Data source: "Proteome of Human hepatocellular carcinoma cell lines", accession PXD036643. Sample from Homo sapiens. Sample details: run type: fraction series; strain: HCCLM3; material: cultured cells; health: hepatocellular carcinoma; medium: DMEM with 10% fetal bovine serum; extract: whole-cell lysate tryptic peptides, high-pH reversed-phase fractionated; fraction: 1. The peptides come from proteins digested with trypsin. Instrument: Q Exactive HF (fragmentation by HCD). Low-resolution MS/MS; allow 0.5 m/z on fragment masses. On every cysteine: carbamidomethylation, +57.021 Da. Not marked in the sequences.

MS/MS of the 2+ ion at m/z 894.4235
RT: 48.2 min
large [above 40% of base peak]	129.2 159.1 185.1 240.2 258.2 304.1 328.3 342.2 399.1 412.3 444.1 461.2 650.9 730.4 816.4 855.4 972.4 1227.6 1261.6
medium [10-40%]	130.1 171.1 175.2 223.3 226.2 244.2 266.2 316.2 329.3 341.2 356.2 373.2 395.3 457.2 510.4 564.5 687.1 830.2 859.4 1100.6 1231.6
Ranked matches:
  KVTN(deam)GSVEPQGEWEGAV [0.85]
PTMs: deamidation on N4; Formula: C77H118N20O29; Precursor error: -2.7 ppm; Protein's organism: Homo sapiens; Neutral mass: 1786.832 Da; Order not shown by the fragments: K1-N4, G5-V7, P9-E12, W13-V17
Explained peaks:
  159.1 immonium W
  171.1 y(2)-H2O
  444.1 b(4)
  687.1 b(7)
  816.4 b(8)
  972.4 y(9)
  1227.6 b(12)